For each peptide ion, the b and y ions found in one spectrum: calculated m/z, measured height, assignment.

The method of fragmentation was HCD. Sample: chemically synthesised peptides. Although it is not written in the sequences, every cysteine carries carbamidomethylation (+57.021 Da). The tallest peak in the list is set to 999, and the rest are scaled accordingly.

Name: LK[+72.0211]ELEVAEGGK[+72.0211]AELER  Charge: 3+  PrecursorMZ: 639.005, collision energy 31
175.119 999 y1
304.162 156 y2
314.207 798 b2
343.192 82 b5^2+
392.726 29 b6^2+
409.224 341 y6^2+
417.246 330 y3
437.735 28 y7^2+
443.250 414 b3
546.288 541 y4
549.787 28 b10^2+
556.334 105 b4
617.325 996 y5
680.341 96 y12^2+
685.364 390 b12^2+
685.377 390 b5
784.445 321 b6
801.404 107 y14^2+
806.427 32 b14^2+
817.441 182 y6
855.482 47 b7
874.463 179 y7
931.484 797 y8
1060.527 313 y9
1098.568 35 b10
1131.564 168 y10

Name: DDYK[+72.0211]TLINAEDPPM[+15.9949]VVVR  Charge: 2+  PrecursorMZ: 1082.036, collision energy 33
175.119 149 y1
274.187 51 y2
373.256 63 y3
394.124 57 b3
594.241 69 b4
695.288 100 b5
716.412 32 y6
808.372 53 b6
813.465 999 y7
928.492 41 y8
1057.535 60 y9
1128.572 45 y10
1242.615 227 y11
1355.699 76 y12
1468.783 51 y13
1569.830 39 y14

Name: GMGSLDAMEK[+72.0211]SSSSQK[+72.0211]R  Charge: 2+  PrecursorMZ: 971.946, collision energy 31
175.119 545 y1
189.069 196 b2
246.091 100 b3
333.123 110 b4
375.235 126 y2
503.294 104 y3
590.326 148 y4
632.271 142 b7
677.358 286 y5
764.390 565 y6
851.422 749 y7
1051.538 735 y8
1092.470 65 b10
1180.580 999 y9
1311.621 704 y10
1382.658 393 y11
1497.685 364 y12
1610.769 27 y13

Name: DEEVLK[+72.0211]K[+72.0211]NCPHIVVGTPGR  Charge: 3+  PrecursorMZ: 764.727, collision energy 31
165.100 7 y3^2+
175.119 442 y1
232.140 20 y2
244.135 6 y5^2+
245.077 493 b2
329.193 238 y3
343.203 28 y7^2+
374.119 651 b3
468.275 999 y9^2+
473.188 311 b4
487.262 189 y5
516.801 18 y10^2+
586.272 100 b5
586.331 179 y6
596.816 56 y11^2+
630.792 41 b9^2+
685.399 244 y7
786.388 44 b6
798.483 79 y8
853.925 24 b13^2+
935.542 3 y9
986.504 4 b7
1031.020 3 b17^2+
1032.595 191 y10
1192.625 49 y11

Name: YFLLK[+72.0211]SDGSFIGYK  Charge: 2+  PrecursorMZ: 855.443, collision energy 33
147.113 113 y1
310.176 78 y2
311.139 999 b2
367.198 325 y3
386.205 22 y7^2+
424.223 311 b3
480.282 178 y4
587.293 27 y10^2+
627.350 71 y5
643.835 22 y11^2+
714.382 38 y6
771.404 206 y7
886.430 146 y8
973.463 563 y9
1173.579 416 y10
1286.663 191 y11
1399.747 99 y12

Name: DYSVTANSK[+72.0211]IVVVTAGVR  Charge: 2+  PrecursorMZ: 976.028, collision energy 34
175.119 270 y1
274.187 28 y2
279.098 367 b2
331.209 123 y3
366.130 337 b3
402.246 167 y4
465.198 39 b4
503.294 502 y5
566.246 97 b5
602.362 460 y6
701.430 572 y7
800.499 838 y8
913.583 662 y9
1113.699 443 y10
1200.731 672 y11
1314.774 999 y12
1385.811 675 y13
1486.859 933 y14
1585.927 62 y15
1672.959 40 y16

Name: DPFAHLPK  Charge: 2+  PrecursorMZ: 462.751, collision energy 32
147.113 206 y1
213.087 236 b2
244.166 706 y2
247.658 36 y4^2+
283.176 10 y5^2+
284.629 2 b5^2+
341.171 25 b6^2+
356.711 113 y6^2+
357.250 136 y3
360.155 116 b3
389.698 35 b7^2+
405.237 999 y7^2+
431.193 87 b4
494.309 131 y4
565.346 314 y5
568.251 120 b5
681.336 145 b6
712.414 454 y6
778.388 11 b7
809.467 26 y7

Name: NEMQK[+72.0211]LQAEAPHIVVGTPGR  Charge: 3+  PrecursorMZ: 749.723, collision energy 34
175.119 196 y1
232.140 27 y2
244.093 745 b2
329.193 198 y3
375.133 289 b3
430.241 75 y4
468.275 135 y9^2+
487.262 456 y5
503.192 97 b4
516.801 288 y10^2+
552.320 146 y11^2+
586.331 425 y6
616.841 69 y12^2+
652.359 300 y13^2+
685.399 789 y7
703.308 160 b5
716.389 194 y14^2+
772.931 334 y15^2+
798.483 397 y8
816.392 49 b6
872.989 146 y16^2+
935.542 136 y9
937.018 82 y17^2+
1002.538 143 y18^2+
1032.595 999 y10
1103.632 292 y11
1232.675 221 y12
1303.712 355 y13
1431.770 179 y14
1544.854 85 y15

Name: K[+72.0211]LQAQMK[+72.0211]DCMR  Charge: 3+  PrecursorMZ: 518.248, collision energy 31
175.119 803 y1
221.637 29 b3^2+
257.155 133 b4^2+
306.159 203 y2
314.207 740 b2
321.184 10 b5^2+
386.705 20 b6^2+
442.266 999 b3
513.303 759 b4
641.362 465 b5
772.402 394 b6
972.518 53 b7

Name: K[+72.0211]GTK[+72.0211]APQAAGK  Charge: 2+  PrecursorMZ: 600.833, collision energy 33
147.113 93 y1
204.134 324 y2
258.145 259 b2
275.171 246 y3
346.208 262 y4
359.193 253 b3
428.232 45 b7^2+
472.264 67 y9^2+
559.309 96 b4
571.320 999 y6
630.346 145 b5
642.357 598 y7
842.473 194 y8
943.521 187 y9
1000.542 292 y10

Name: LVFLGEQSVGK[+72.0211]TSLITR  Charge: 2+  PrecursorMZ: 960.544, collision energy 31
175.119 290 y1
213.160 989 b2
276.167 313 y2
360.228 707 b3
389.251 264 y3
473.312 67 b4
502.335 134 y4
530.334 69 b5
589.367 146 y5
615.840 16 b11^2+
631.359 108 y11^2+
659.376 76 b6
690.414 456 y6
695.880 22 y12^2+
724.391 12 y13^2+
787.435 13 b7
854.467 42 y15^2+
874.467 14 b8
890.531 212 y7
947.552 999 y8
1030.557 3 b10
1046.620 260 y9
1133.652 593 y10
1230.673 4 b11
1261.711 258 y11
1390.754 97 y12
1447.775 689 y13
1560.859 100 y14
1707.928 38 y15

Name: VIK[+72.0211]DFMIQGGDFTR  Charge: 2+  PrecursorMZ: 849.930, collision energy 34
175.119 197 y1
213.160 109 b2
276.167 66 y2
413.276 149 b3
423.235 382 y3
528.303 107 b4
538.262 33 y4
595.283 90 y5
652.305 580 y6
675.371 61 b5
780.363 669 y7
806.412 31 b6
893.448 768 y8
1024.488 630 y9
1171.556 702 y10
1286.583 999 y11
1486.699 533 y12
1599.784 17 y13

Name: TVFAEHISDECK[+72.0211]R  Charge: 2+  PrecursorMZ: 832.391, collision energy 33
175.119 999 y1
201.123 997 b2
348.192 647 b3
375.235 83 y2
419.229 234 b4
548.271 144 b5
685.330 535 b6
781.867 84 y12^2+
798.414 213 b7
885.446 50 b8
1000.473 86 b9
1463.658 62 y11

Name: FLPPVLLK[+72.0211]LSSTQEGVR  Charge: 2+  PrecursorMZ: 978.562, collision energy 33
175.119 90 y1
261.160 54 b2
274.187 11 y2
331.209 74 y3
358.213 15 b3
460.251 19 y4
588.310 21 y5
667.418 32 b6
689.358 31 y6
776.390 99 y7
780.502 11 b7
799.959 50 y14^2+
848.486 999 y15^2+
863.422 253 y8
976.506 302 y9
980.618 9 b8
1176.622 323 y10
1289.706 264 y11
1402.790 224 y12
1501.858 63 y13
1598.911 187 y14
1695.964 93 y15